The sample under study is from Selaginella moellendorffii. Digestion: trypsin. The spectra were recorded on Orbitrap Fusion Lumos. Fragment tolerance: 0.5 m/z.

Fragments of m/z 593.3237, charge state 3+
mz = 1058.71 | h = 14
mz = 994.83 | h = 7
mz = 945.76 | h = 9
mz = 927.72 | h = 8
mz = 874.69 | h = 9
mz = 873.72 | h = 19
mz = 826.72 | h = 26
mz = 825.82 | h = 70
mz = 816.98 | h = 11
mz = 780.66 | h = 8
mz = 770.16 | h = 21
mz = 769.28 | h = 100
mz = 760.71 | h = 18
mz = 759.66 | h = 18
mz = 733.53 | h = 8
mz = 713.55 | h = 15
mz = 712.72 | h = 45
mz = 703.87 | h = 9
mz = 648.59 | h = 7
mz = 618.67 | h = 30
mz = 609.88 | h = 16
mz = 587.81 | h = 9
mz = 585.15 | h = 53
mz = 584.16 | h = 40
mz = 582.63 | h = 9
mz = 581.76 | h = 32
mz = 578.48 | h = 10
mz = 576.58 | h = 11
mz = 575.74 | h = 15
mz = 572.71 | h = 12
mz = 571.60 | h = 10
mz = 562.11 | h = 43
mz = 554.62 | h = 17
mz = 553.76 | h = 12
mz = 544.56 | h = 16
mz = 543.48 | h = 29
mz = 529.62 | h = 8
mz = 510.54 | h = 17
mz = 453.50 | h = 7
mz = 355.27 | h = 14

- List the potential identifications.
  * KLIGATSPHNSEPGTIR	almost certain

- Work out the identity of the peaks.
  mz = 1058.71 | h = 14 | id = ?
mz = 994.83 | h = 7 | id = ?
mz = 945.76 | h = 9 | id = ?
mz = 927.72 | h = 8 | id = ?
mz = 874.69 | h = 9 | id = y8 isotope
mz = 873.72 | h = 19 | id = y8
mz = 826.72 | h = 26 | id = ?
mz = 825.82 | h = 70 | id = y16^2
mz = 816.98 | h = 11 | id = ?
mz = 780.66 | h = 8 | id = ?
mz = 770.16 | h = 21 | id = ?
mz = 769.28 | h = 100 | id = y15^2
mz = 760.71 | h = 18 | id = ?
mz = 759.66 | h = 18 | id = y7
mz = 733.53 | h = 8 | id = ?
mz = 713.55 | h = 15 | id = ?
mz = 712.72 | h = 45 | id = y14^2
mz = 703.87 | h = 9 | id = ?
mz = 648.59 | h = 7 | id = y12^2
mz = 618.67 | h = 30 | id = b12^2
mz = 609.88 | h = 16 | id = ?
mz = 587.81 | h = 9 | id = prec-18^3
mz = 585.15 | h = 53 | id = ?
mz = 584.16 | h = 40 | id = ?
mz = 582.63 | h = 9 | id = ?
mz = 581.76 | h = 32 | id = ?
mz = 578.48 | h = 10 | id = ?
mz = 576.58 | h = 11 | id = ?
mz = 575.74 | h = 15 | id = ?
mz = 572.71 | h = 12 | id = ?
mz = 571.60 | h = 10 | id = ?
mz = 562.11 | h = 43 | id = ?
mz = 554.62 | h = 17 | id = y10^2
mz = 553.76 | h = 12 | id = ?
mz = 544.56 | h = 16 | id = ?
mz = 543.48 | h = 29 | id = y5
mz = 529.62 | h = 8 | id = ?
mz = 510.54 | h = 17 | id = b10^2
mz = 453.50 | h = 7 | id = b9^2
mz = 355.27 | h = 14 | id = b3

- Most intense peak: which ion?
  m/z 769.28 is assigned as y15^2, that is, the last 15 residues (IGATSPHNSEPGTIR), charge 2+.

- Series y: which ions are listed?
  y5, y7, y8, y10, y12, y14, y15 and y16.

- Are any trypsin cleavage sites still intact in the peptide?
  Uncut after K1; total 1.